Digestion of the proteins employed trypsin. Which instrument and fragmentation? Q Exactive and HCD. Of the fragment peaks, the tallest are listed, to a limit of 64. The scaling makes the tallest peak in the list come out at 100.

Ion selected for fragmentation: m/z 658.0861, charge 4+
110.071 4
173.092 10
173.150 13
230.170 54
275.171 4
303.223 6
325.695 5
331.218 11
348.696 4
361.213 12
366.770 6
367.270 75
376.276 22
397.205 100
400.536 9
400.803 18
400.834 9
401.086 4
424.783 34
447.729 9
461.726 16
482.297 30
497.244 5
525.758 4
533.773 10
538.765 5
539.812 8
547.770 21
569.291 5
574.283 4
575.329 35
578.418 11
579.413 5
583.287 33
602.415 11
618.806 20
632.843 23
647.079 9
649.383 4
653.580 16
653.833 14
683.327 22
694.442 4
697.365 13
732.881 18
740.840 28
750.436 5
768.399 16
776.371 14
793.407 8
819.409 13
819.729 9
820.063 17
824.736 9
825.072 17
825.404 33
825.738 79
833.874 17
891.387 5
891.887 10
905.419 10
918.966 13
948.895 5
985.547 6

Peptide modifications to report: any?
Yes. Mods: a TMT 6/10/11-plex tag on the N-terminus, a TMT 6/10/11-plex tag on K16 and a TMT 6/10/11-plex tag on K17.

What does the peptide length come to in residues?
Residue count: 17.

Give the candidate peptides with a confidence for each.
1) (+229.16)-YREDEATAAEDADDDK(+229.16)K(+229.16) (99%)

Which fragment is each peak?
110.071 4 none
173.092 10 int. AT
173.150 13 none
230.170 54 whole tag
275.171 4 b2++
303.223 6 none
325.695 5 none
331.218 11 none
348.696 4 none
361.213 12 none
366.770 6 none
367.270 75 y2++
376.276 22 y1
397.205 100 b4++
400.536 9 none
400.803 18 none
400.834 9 none
401.086 4 none
424.783 34 y3++
447.729 9 none
461.726 16 b5++
482.297 30 y4++
497.244 5 b6++
525.758 4 none
533.773 10 none
538.765 5 b7-H2O++
539.812 8 y5++
547.770 21 b7++
569.291 5 none
574.283 4 b8-H2O++
575.329 35 y6++
578.418 11 none
579.413 5 none
583.287 33 b8++
602.415 11 none
618.806 20 b9++
632.843 23 y7++
647.079 9 none
649.383 4 none
653.580 16 precursor-H2O++++
653.833 14 precursor-NH3++++
683.327 22 b10++
694.442 4 none
697.365 13 y8++
732.881 18 y9++
740.840 28 b11++
750.436 5 none
768.399 16 y10++
776.371 14 none
793.407 8 b4
819.409 13 none
819.729 9 none
820.063 17 none
824.736 9 none
825.072 17 none
825.404 33 none
825.738 79 none
833.874 17 b13++
891.387 5 b14++
891.887 10 b14++ isotope
905.419 10 b5-NH3
918.966 13 y13++
948.895 5 b15++
985.547 6 none

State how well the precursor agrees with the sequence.
Taking 658.0854 as the calculated m/z, the error equals +1.1 ppm.